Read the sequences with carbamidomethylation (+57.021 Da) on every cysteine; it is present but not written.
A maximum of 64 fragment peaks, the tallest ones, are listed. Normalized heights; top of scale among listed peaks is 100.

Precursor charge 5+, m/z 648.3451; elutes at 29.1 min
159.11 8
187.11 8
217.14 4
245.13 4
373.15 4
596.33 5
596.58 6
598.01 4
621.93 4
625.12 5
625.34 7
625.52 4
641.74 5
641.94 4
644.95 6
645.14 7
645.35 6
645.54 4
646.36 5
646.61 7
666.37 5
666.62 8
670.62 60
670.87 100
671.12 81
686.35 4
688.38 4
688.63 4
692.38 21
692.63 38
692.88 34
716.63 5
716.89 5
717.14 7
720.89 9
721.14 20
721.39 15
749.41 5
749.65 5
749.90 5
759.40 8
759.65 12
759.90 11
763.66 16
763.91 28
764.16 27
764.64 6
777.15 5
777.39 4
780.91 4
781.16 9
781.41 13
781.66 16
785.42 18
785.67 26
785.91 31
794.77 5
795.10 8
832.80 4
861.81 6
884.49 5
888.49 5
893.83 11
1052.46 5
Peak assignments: 893.83 (y25+++) | 795.10 (y22+++ isotope) | 187.11 (b2) | 159.11 (a2) | 645.14 (precursor-NH3^5 isotope) | 644.95 (precursor-NH3^5) | 645.35 (precursor-NH3^5 2nd isotope) | 646.36 (y6-H2O) | 794.77 (y22+++) | 645.54 (precursor-NH3^5 3rd isotope) | 598.01 (y16+++)
Leading candidate: VSGNNSPSLSNGGFKPSRPPRPSRPPPPTPR
Match confidence: 60%
Measured neutral mass: 3236.689 Da

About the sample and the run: Derived from Homo sapiens. Proteins were proteolysed with trypsin. The spectra were recorded with HCD fragmentation.